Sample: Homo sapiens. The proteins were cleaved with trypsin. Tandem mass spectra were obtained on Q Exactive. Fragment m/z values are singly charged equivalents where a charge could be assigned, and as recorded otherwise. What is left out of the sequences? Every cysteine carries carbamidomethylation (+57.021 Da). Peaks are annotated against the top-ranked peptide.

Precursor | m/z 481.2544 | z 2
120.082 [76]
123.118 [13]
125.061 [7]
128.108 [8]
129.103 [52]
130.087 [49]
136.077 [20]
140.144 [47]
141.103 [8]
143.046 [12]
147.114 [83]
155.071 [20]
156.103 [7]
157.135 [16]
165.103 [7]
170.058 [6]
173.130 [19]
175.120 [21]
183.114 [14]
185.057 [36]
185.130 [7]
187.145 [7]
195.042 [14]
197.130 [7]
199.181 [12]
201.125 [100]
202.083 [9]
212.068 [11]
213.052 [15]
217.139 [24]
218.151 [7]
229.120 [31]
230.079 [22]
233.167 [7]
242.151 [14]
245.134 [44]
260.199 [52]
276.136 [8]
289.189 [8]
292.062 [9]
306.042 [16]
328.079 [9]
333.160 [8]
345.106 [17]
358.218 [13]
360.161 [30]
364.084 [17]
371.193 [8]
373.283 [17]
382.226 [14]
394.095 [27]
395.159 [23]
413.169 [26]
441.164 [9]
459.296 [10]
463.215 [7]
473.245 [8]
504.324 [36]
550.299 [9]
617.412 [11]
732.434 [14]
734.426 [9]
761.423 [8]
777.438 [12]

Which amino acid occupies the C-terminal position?
K, that is, lysine.

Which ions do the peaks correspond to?
147.11 (y1), 260.20 (y2), 373.28 (y3), 504.32 (y4), 617.41 (y5), 732.43 (y6), 230.08 (b2), 345.11 (b3), 129.10 (y1-18), 130.09 (y1-17), 212.07 (b2-18), 213.05 (b2-17), 328.08 (b3-17), 441.16 (b4-17), 202.08 (a2), 358.22 (internal IML), 360.16 (internal DIM), 473.25 (internal DIML)

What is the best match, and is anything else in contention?
DNDIMLIK - 99%

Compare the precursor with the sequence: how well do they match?
m/z (calc) = 481.2548; error = -0.8 ppm.

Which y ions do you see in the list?
y1, y2, y3, y4, y5 and y6.

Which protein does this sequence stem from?
Trypsin-3 (PRSS3, P35030), residues 162 to 169 (not unique: other genes encoding it, 1).